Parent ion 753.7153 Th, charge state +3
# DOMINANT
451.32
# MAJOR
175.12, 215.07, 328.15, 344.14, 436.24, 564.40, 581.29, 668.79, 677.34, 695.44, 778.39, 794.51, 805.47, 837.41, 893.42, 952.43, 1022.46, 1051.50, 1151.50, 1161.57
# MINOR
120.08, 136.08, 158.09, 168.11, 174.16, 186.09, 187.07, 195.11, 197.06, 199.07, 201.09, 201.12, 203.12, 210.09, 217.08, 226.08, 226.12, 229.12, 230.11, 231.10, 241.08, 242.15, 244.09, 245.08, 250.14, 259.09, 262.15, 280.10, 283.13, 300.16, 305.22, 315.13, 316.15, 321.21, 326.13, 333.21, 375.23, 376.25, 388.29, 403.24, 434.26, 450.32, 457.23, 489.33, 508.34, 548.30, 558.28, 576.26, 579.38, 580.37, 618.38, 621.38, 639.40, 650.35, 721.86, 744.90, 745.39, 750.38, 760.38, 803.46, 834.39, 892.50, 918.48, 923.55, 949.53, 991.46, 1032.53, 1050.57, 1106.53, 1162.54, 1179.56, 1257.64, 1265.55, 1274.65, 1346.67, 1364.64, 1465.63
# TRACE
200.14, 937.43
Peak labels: 300.16 AEV internal, 305.22 cleaved tag, 315.13 ENA internal, 434.26 b1, 451.32 y1, 548.30 b2, 564.40 y2, 677.34 b3, 695.44 y3, 760.38 b4-H2O, 778.39 b4, 794.51 y4, 893.42 b5, 923.55 y5, 1022.46 b6, 1151.50 b7, 1265.55 b8, 1465.63 b10
Proposed peptide: (tmtpro)-ENETDEENAEVMIK(tmtpro)
Certainty: 0.99
Modifications: a TMTpro tag on the N-terminus and a TMTpro tag on K14; Chemical formula: C82[13C]14H157N19[15N]4O36S; Matched intensity: 28%; Backbone bonds with an ion: 13 of 13; Source protein: Regulator of nonsense transcripts 2 (Upf2, A2AT37); Taxon: Mus musculus

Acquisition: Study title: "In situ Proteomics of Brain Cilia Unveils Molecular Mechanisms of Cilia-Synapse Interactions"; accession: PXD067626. The sample was obtained from Mus musculus. The sample: extract: streptavidin-enriched biotinylated proteins; fraction: fraction 1. The peptides come from proteins digested with trypsin. Fragmentation = HCD.